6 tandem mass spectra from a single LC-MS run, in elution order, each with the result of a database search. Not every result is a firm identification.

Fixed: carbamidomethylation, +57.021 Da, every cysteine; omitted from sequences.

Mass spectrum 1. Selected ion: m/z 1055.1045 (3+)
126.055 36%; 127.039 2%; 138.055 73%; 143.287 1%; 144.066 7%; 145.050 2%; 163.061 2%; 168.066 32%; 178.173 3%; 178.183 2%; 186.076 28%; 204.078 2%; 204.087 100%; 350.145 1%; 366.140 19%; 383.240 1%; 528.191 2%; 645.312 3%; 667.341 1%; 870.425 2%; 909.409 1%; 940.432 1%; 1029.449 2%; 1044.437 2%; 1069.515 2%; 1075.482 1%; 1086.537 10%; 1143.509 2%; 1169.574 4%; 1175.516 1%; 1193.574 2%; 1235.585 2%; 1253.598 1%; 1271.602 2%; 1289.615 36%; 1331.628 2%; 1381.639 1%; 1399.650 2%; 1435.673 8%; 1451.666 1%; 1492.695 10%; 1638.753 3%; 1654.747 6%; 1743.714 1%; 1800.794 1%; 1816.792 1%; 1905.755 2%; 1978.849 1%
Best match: TLNCSGAHVK with an N-glycan of about 2077 Da, composition not settled
Confidence: strong, 90%
Alternatives: n/a
Annotation: 138.055 ox HexNAc fragment, 144.066 ox HexNAc fragment, 168.066 ox HexNAc-2H2O, 186.076 ox HexNAc-H2O, 204.087 ox HexNAc, 366.140 ox HexHexNAc, 383.240 y3, 528.191 ox Hex2HexNAc, 645.312 Y1++, 940.432 b9, 1086.537 Y0, 1289.615 Y1, 1435.673 Y1+Fuc, 1492.695 Y2, 1638.753 Y2+Fuc, 1654.747 Y3, 1816.792 Y4, 1978.849 Y5

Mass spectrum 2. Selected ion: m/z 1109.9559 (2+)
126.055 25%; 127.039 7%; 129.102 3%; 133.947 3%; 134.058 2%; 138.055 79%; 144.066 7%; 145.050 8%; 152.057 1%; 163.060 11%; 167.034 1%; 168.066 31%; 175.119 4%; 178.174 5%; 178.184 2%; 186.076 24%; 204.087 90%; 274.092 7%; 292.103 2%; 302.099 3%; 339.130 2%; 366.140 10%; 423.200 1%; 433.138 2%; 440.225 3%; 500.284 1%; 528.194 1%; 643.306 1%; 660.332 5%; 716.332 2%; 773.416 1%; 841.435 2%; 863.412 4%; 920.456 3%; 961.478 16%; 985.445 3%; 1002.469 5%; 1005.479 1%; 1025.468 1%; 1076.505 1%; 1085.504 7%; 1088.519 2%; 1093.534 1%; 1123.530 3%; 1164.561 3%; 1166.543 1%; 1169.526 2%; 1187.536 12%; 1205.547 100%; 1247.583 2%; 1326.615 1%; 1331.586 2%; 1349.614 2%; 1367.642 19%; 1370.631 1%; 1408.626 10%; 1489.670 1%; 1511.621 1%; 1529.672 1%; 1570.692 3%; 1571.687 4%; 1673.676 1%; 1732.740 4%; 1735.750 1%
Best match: EDGMLPANR carrying about 1216 Da of N-glycan of unsettled composition
Confidence: strong, 90%
Alternatives: n/a
Annotation: 138.055 ox HexNAc fragment, 144.066 ox HexNAc fragment, 168.066 ox HexNAc-2H2O, 175.119 y1, 186.076 ox HexNAc-H2O, 204.087 ox HexNAc, 302.099 b3, 366.140 ox HexHexNAc, 433.138 b4, 440.225 y4-NH3, 528.194 ox Hex2HexNAc, 1002.469 Y0, 1205.547 Y1, 1408.626 Y2, 1570.692 Y3, 1571.687 Y3 M+1, 1732.740 Y4

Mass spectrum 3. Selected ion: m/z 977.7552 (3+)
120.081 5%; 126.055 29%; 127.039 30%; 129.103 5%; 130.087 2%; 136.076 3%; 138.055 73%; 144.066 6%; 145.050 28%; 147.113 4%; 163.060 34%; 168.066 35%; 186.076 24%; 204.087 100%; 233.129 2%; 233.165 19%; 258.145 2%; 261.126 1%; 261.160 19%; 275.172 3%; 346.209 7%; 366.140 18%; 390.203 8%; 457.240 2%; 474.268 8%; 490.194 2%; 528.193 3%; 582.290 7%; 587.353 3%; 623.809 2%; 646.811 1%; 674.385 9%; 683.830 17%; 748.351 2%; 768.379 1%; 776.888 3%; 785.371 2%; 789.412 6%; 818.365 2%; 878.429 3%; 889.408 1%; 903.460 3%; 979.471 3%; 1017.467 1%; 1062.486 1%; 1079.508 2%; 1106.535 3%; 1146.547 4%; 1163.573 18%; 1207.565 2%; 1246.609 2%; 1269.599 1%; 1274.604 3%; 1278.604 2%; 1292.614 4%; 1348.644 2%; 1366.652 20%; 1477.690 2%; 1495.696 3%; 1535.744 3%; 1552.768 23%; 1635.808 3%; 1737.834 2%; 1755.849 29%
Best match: FLEPYN(HexNAc2Hex6)DSIQAQK
Confidence: strong, 90%
Alternatives: n/a
Mods: an N-glycan of composition HexNAc2Hex6 on N6; Explained intensity: 71%; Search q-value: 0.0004; Residues the ladder does not order: F1-L2, P4-Y5
Annotation: 120.081 imm. F, 129.103 y1-H2O, 130.087 y1-NH3, 136.076 imm. Y, 138.055 ox HexNAc fragment, 144.066 ox HexNAc fragment, 147.113 y1, 168.066 ox HexNAc-2H2O, 186.076 ox HexNAc-H2O, 204.087 ox HexNAc, 233.129 int PY-CO, 233.165 a2, 258.145 y2-NH3, 261.126 int PY, 261.160 b2, 275.172 y2, 346.209 y3, 366.140 ox HexHexNAc, 390.203 b3, 457.240 y4-NH3, 474.268 y4, 490.194 int PYND, 528.193 ox Hex2HexNAc, 582.290 y10++, 587.353 y5, 646.811 y11++, 674.385 y6, 776.888 Y0++, 789.412 y7, 878.429 Y1++, 903.460 y8, 1062.486 b9-NH3, 1079.508 b9, 1146.547 y10-NH3, 1163.573 y10, 1207.565 b10, 1274.604 y11-H2O, 1278.604 b11, 1292.614 y11, 1552.768 Y0, 1755.849 Y1

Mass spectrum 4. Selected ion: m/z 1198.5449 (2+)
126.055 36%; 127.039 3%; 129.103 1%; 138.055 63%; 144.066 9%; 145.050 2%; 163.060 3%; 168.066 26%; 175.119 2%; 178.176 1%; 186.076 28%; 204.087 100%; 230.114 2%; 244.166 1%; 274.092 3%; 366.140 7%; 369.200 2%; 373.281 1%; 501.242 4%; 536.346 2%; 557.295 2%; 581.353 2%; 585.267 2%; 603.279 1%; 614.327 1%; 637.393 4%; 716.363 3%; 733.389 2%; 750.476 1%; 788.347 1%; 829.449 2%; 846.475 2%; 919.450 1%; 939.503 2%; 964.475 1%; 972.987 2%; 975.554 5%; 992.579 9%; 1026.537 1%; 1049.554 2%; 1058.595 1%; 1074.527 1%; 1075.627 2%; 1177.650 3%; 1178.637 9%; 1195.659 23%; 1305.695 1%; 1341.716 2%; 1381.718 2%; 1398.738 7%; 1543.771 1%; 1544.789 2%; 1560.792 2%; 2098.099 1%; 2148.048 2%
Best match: QN(HexNAc3Hex4Fuc1)ITYLLK
Confidence: strong, 90%
Alternatives: n/a
Mods: an N-glycan of composition HexNAc3Hex4Fuc1 on N2; Explained intensity: 74%; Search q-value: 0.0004; Residues the ladder does not order: Q1-N2
Annotation: 129.103 y1-H2O, 138.055 ox HexNAc fragment, 144.066 ox HexNAc fragment, 168.066 ox HexNAc-2H2O, 186.076 ox HexNAc-H2O, 204.087 ox HexNAc, 366.140 ox HexHexNAc, 373.281 y3, 536.346 y4, 603.279 b5-NH3, 637.393 y5, 716.363 b6-NH3, 733.389 b6, 750.476 y6, 829.449 b7-NH3, 846.475 b7, 992.579 Y0, 1195.659 Y1, 1341.716 Y1+Fuc, 1398.738 Y2, 1544.789 Y2+Fuc, 1560.792 Y3

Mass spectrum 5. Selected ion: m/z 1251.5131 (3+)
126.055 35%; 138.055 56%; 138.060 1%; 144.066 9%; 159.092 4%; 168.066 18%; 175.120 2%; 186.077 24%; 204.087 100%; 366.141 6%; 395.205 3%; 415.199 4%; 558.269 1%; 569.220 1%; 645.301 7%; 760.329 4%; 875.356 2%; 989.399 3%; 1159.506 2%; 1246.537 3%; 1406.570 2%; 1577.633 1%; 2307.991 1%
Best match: no reliable match

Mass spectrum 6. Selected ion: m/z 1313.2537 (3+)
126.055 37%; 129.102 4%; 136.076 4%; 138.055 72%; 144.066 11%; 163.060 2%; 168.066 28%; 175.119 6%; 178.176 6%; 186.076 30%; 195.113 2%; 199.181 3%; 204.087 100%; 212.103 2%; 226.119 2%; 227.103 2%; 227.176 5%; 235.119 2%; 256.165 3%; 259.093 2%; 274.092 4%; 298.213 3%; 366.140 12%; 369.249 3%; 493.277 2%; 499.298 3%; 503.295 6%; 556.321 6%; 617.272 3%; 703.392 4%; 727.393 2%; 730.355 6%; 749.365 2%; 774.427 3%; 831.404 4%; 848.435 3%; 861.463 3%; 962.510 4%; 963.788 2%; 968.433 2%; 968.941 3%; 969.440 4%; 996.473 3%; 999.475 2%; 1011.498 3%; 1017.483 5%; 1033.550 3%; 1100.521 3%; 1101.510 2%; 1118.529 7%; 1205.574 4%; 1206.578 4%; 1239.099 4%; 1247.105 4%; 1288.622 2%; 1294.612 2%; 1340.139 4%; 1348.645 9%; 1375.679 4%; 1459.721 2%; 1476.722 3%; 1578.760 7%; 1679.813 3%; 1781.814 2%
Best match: KNNMEITWTPMNATSAFGPNLR carrying about 1445 Da of N-glycan of unsettled composition
Confidence: strong, 90%
Alternatives: n/a
Annotation: 138.055 ox HexNAc fragment, 144.066 ox HexNAc fragment, 168.066 ox HexNAc-2H2O, 175.119 y1, 186.076 ox HexNAc-H2O, 204.087 ox HexNAc, 212.103 int PN, 226.119 b2-NH3, 366.140 ox HexHexNAc, 499.298 y4, 556.321 y5, 617.272 b5, 703.392 y6, 730.355 b6, 774.427 y7, 831.404 b7, 861.463 y8, 962.510 y9, 969.440 b17++, 999.475 b8-H2O, 1017.483 b8, 1033.550 y10, 1100.521 b9-H2O, 1101.510 b9-NH3, 1118.529 b9, 1247.105 Y0++, 1348.645 Y1++, 1375.679 y13, 1476.722 y14

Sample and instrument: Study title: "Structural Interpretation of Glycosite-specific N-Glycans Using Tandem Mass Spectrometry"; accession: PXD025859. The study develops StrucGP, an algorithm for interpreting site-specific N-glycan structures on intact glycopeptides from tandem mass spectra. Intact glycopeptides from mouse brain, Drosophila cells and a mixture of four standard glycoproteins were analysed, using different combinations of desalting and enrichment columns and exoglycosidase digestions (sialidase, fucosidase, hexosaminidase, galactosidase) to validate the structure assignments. The sample: organism: Mus musculus; material: brain; treatment: untreated; extract: MAX glycopeptide enrichment. The enzyme used for digestion was trypsin. Instrument: Orbitrap Fusion Lumos (fragmentation by HCD).